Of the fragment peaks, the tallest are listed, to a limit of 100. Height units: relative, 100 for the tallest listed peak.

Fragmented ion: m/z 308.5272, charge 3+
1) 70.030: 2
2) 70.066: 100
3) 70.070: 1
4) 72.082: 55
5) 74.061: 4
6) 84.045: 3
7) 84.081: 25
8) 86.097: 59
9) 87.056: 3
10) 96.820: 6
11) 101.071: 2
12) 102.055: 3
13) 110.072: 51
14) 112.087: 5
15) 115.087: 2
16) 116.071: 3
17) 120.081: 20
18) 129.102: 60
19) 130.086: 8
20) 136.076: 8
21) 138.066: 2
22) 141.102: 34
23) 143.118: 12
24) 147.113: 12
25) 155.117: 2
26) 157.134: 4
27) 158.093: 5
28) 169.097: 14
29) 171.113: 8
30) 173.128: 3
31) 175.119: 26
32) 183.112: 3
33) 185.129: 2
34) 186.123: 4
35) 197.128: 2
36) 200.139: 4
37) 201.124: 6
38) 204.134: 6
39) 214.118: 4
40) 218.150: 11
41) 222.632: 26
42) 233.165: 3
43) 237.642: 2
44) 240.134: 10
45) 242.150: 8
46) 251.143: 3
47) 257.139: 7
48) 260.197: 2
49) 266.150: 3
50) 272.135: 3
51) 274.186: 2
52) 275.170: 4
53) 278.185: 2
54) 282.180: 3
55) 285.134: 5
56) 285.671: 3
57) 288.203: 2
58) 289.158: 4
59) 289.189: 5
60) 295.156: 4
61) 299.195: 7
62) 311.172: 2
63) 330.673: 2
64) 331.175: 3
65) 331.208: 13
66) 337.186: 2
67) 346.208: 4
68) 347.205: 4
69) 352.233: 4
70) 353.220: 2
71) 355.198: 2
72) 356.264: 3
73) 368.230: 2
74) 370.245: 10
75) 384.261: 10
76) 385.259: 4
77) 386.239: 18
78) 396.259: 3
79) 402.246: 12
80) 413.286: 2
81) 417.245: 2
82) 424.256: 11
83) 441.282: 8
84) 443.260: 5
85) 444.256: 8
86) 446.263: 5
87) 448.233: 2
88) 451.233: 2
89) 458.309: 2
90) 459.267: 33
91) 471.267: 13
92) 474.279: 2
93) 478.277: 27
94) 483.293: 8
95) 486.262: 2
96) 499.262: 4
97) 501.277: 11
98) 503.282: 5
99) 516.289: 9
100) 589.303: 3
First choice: (+57.02)-KLAAPPAAK 0.70 / K(+57.02)LAAPPAAK 0.20
Neutral mass: 922.560 Da
Peak assignments under the best match: 70.066 (imm P), 74.061 (y1^2+), 84.081 (imm K-NH3), 86.097 (imm L/I), 129.102 (y1-H2O), 130.086 (y1-NH3), 141.102 (b2-H2O^2+), 147.113 (y1), 186.123 (b1), 200.139 (y2-H2O), 201.124 (y2-NH3), 218.150 (y2), 240.134 (internal AAP), 242.150 (y5^2+), 266.150 (internal APP), 282.180 (b2-NH3), 289.189 (y3), 337.186 (internal AAPP), 352.233 (b3-H2O), 353.220 (b3-NH3), 368.230 (y4-H2O), 370.245 (b3), 386.239 (y4), 413.286 (a4), 424.256 (b4-NH3), 441.282 (b4), 483.293 (y5)

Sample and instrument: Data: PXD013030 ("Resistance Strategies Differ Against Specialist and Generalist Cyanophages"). Conditions of this sample: organism: Synechococcus; treatment: uninfected. Digestion was done with trypsin. Note that the data were acquired on Q Exactive with HCD fragmentation.